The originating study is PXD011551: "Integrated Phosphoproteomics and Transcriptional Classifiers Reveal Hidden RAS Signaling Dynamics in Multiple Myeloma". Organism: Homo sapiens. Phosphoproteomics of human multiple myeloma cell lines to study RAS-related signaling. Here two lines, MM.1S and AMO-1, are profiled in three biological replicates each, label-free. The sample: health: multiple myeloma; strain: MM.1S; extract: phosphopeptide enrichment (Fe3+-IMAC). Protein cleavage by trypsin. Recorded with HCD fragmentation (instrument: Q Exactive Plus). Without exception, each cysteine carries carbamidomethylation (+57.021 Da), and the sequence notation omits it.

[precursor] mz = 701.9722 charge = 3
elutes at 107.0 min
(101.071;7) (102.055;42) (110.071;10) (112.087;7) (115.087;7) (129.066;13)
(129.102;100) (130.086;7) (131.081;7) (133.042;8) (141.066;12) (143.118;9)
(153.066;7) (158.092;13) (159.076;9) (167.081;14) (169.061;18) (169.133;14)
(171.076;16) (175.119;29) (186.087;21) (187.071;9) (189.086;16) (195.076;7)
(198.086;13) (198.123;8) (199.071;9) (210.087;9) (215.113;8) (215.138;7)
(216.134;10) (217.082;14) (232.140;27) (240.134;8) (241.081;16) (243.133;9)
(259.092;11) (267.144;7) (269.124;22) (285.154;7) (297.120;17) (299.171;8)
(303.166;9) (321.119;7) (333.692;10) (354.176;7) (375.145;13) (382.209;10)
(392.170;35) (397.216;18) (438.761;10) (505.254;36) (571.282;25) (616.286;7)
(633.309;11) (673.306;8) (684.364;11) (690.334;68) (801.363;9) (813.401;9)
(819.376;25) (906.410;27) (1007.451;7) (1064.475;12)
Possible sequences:
- SSKS(+79.97)AGALEEGTSEGQLCGR | likely
- SS(+79.97)KSAGALEEGTSEGQLCGR | unlikely
- S(+79.97)SKSAGALEEGTSEGQLCGR | unlikely
Too few site-determining ions to place the modification firmly.
Source protein: Armadillo repeat-containing protein 10 (ARMC10, Q8N2F6) | Position in protein: 42-61 | Protein's organism: Homo sapiens
Explained peaks (first sequence):
imm. Q	101.071
imm. E	102.055
imm. R-NH3	112.087
internal AG	129.066
internal GT-CO	131.081
imm. C(cam)	133.042
internal GT-H2O	141.066
y1-NH3	158.092
internal GT	159.076
internal EG-H2O	169.061
internal TS-H2O	171.076
y1	175.119
internal GQ	186.087
internal EG	187.071
internal TS	189.086
internal SK-H2O	198.123
internal SE-H2O	199.071
y2-NH3	215.113
internal LE-CO	215.138
internal SK	216.134
internal SE	217.082
y2	232.140
internal EE-H2O	241.081
internal LE	243.133
internal EE	259.092
b3-H2O	285.154
internal GQL	299.171
b3	303.166
y3-NH3	375.145
y3	392.170
y4	505.254
b7-H3PO4	571.282
y5-NH3	616.286
y5	633.309
y6-NH3	673.306
b8-H3PO4	684.364
y6	690.334
y7-H2O	801.363
b9-H3PO4	813.401
y7	819.376
y8	906.410
y9	1007.451
y10	1064.475